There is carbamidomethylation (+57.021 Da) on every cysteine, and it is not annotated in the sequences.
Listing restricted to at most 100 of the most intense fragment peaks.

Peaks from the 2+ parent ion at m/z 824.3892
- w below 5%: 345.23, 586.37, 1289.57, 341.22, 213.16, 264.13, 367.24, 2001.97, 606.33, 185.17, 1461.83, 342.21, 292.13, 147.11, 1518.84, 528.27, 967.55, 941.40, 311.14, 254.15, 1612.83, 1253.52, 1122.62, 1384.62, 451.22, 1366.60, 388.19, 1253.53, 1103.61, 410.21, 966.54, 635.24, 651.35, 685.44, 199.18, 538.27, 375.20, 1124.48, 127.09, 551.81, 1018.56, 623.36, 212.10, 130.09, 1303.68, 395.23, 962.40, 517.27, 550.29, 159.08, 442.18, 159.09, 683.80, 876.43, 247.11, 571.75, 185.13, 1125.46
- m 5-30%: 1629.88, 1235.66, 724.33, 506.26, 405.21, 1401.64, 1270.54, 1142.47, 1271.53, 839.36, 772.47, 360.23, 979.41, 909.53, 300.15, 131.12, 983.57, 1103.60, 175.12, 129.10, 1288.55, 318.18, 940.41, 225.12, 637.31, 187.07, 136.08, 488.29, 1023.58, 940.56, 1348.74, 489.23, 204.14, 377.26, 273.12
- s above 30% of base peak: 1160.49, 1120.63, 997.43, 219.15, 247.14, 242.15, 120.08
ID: FVLQYGTDSMTSNGK (confidence 99%)
Monoisotopic mass: 1646.7610 Da | Precursor error: +1.7 ppm | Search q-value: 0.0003 | Observed mass: 1646.764 Da | Order taken from the database: F1-V2
Labelled peaks: immonium F at 120.08, y1-H2O+ at 129.10, y1-NH3+ at 130.09, immonium Y at 136.08, y1+ at 147.11, int GT at 159.08, int VL-CO at 185.17, y2+ at 204.14, int VL at 213.16, a2+ at 219.15, int LQ at 242.15, b2+ at 247.14, int QY-CO at 264.13, int QY at 292.13, y3+ at 318.18, int VLQ at 341.22, b3+ at 360.23, y4-NH3+ at 388.19, y4+ at 405.21, b4+ at 488.29, y5-NH3+ at 489.23, y5+ at 506.26, y11-H2O++ at 571.75, a5+ at 623.36, y6+ at 637.31, b5+ at 651.35, y7+ at 724.33, y8+ at 839.36, y9+ at 940.41, y10-H2O+ at 979.41, y10+ at 997.43, y11+ at 1160.49, y12-H2O+ at 1270.54, y12-NH3+ at 1271.53, y12+ at 1288.55, y13-NH3+ at 1384.62, y13+ at 1401.64

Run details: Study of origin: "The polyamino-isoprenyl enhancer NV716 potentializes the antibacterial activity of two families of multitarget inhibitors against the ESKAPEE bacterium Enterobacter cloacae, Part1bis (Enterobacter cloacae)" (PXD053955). Biological source: Enterobacter cloacae. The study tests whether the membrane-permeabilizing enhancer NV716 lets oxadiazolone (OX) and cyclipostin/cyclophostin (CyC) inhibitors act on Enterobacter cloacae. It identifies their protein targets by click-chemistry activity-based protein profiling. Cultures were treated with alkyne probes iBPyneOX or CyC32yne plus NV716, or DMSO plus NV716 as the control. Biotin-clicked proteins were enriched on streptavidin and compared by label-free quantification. Experimental condition: strain: ATCC 23355; material: cell lysate; extract: streptavidin enrichment of click-labelled proteins. Digestion was done with trypsin. The mass spectrometer used for acquisition was Q Exactive Plus. Multiply charged fragments may be listed at their singly charged m/z, since the data were charge-deconvoluted.